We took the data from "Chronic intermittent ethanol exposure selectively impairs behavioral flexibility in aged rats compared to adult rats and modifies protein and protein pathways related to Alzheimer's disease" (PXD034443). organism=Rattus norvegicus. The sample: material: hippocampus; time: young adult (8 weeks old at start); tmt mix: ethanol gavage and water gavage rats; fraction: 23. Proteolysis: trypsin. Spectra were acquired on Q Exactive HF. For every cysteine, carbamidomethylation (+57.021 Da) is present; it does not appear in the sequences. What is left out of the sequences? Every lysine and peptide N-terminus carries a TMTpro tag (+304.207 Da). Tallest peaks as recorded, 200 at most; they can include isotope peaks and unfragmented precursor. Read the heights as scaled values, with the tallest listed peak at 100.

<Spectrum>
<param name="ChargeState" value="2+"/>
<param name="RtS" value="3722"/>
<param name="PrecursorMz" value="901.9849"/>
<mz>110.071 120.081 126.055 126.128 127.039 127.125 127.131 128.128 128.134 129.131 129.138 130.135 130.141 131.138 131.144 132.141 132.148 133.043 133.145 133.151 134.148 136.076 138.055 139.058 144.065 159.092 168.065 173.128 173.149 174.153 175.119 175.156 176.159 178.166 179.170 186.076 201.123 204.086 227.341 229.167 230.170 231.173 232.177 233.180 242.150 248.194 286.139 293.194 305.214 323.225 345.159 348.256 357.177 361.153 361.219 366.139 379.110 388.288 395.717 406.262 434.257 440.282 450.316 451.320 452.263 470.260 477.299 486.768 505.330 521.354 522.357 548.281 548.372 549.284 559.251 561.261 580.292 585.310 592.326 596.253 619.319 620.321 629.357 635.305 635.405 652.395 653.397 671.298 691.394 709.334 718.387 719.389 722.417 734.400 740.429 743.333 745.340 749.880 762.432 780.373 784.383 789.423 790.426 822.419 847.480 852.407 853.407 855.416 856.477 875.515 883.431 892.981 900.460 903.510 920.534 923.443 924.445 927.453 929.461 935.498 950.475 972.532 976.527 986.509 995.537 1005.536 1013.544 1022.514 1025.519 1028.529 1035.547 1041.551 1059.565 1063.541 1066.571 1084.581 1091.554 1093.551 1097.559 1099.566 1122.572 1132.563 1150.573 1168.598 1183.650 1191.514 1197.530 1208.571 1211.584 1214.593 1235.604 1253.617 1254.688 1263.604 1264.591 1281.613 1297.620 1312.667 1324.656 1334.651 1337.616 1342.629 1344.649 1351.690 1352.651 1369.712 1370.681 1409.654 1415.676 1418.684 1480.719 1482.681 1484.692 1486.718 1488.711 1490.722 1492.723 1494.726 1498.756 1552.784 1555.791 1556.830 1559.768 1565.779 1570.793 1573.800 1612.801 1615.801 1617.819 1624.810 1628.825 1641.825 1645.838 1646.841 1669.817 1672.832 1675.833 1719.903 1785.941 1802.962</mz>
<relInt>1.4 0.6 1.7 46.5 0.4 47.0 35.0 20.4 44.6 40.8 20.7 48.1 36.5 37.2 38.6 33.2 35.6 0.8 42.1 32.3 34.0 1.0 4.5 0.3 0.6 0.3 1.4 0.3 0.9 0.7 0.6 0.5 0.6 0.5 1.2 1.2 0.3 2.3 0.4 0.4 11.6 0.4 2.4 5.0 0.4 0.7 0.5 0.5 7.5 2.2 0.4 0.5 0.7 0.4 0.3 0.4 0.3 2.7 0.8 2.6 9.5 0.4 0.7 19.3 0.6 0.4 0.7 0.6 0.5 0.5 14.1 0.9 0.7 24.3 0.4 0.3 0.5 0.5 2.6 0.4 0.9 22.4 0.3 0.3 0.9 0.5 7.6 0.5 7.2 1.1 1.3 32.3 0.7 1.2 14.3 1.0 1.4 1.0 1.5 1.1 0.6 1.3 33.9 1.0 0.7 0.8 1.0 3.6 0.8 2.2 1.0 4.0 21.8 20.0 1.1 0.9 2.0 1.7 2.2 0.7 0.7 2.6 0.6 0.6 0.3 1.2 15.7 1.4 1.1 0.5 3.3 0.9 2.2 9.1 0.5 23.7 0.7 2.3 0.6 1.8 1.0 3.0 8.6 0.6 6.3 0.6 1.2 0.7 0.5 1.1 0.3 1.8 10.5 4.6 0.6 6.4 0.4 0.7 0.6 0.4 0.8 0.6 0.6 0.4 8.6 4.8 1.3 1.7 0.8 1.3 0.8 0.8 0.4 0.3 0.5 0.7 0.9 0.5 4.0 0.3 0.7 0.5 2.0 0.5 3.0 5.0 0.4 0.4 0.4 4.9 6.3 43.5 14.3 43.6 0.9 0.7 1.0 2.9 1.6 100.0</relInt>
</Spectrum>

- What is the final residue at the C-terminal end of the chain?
  Lysine, symbol K.

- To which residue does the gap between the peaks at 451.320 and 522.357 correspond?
  The spacing of 71.037 matches alanine (A), whose residue mass is 71.037.

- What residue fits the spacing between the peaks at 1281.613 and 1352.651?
  The distance between the peaks is 71.038, which fits the residue mass of alanine (A), 71.037.

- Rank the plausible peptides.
  * EDAVALCSMAK, 0.99

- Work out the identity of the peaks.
  reporter	126.128
reporter	127.125
reporter	127.131
reporter	128.128
reporter	128.134
reporter	129.131
reporter	129.138
reporter	130.135
reporter	130.141
reporter	131.138
reporter	131.144
reporter	132.141
reporter	132.148
C(cam) immonium	133.043
reporter	133.145
reporter	133.151
reporter	134.148
internal AVA	242.150
internal DAV	286.139
cleaved tag	305.214
internal ALC	345.159
internal DAVA	357.177
internal LCS	361.153
internal CSM	379.110
a1	406.262
b1	434.257
y1	451.320
y2-NH3	505.330
y2	522.357
b2	549.284
y8^2	592.326
b3	620.321
y3	653.397
a4	691.394
b4	719.389
y4-H2O	722.417
y4	740.429
a5	762.432
b5	790.426
y5-NH3	883.431
prec-H2O^2	892.981
y6-H2O	995.537
y6	1013.544
a7	1035.547
b7	1063.541
y7-H2O	1066.571
y7	1084.581
a8	1122.572
b8-H2O	1132.563
b8	1150.573
y8	1183.650
a9	1253.617
y9	1254.688
b9-H2O	1263.604
b9	1281.613
a10	1324.656
b10-H2O	1334.651
b10	1352.651
y10	1369.712
prec	1802.962

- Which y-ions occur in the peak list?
  y1, y2, y3, y4, y6, y7, y8, y9 and y10.

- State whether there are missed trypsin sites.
  None were missed.

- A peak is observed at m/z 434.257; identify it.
  For m/z 434.257, the assignment is b1: the first residue (E), charge 1+.

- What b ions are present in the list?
  b1, b2, b3, b4, b5, b7, b8, b9 and b10.